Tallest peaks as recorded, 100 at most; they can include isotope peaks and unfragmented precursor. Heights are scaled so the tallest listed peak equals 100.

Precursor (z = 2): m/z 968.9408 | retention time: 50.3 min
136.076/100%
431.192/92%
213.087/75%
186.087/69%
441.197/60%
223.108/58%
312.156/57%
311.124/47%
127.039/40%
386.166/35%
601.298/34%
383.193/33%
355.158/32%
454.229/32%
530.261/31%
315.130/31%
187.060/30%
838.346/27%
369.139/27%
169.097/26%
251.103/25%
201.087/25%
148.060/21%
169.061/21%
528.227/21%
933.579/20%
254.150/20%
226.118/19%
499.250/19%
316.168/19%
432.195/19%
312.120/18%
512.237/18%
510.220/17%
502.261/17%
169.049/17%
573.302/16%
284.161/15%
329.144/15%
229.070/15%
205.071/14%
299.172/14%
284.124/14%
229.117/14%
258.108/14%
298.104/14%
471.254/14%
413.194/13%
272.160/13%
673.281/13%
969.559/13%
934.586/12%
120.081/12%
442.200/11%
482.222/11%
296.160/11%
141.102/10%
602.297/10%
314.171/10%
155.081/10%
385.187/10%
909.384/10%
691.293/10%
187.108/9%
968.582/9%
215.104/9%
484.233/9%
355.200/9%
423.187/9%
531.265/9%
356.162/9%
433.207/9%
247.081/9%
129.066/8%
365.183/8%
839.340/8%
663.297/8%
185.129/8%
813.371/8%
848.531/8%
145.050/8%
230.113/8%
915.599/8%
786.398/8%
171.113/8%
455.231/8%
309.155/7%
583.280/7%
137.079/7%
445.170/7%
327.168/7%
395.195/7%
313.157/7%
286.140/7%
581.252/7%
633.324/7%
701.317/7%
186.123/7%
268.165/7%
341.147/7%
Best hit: GQEALPAFDVAPDVESYE 80%
Annotation: immonium Y at 136.08, int(PAFD) at 431.19, b2 at 186.09, int(PDVE) at 441.20, int(PDV) at 312.16, y2 at 311.12, b4 at 386.17, int(PAFDVA) at 601.30, int(DVAP) at 383.19, int(PAFDV) at 530.26, b3 at 315.13, y7 at 838.35, b4-17 at 369.14, y1 at 148.06, b2-17 at 169.06, int(PDVES) at 528.23, b5 at 499.25, int(PAF) at 316.17, int(PAFD)+i at 432.20, int(QEA) at 329.14, int(APD) at 284.12, b3-17 at 298.10, a5 at 471.25, immonium F at 120.08, int(PDVE)+i at 442.20, b5-17 at 482.22, int(EAL-18) at 296.16, int(PAFDVA)+i at 602.30, int(EAL) at 314.17, y8 at 909.38, int(PDVESY) at 691.29, int(PAFDV)+i at 531.27, int(AFDV) at 433.21, immonium Y+i at 137.08, int(PDV)+i at 313.16, int(DVA) at 286.14, int(VAP) at 268.17

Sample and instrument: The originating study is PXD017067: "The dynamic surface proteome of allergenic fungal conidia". Recorded for this sample: organism: Alternaria alternata; material: resting conidia. The peptides result from digestion with trypsin. The instrument was Q Exactive.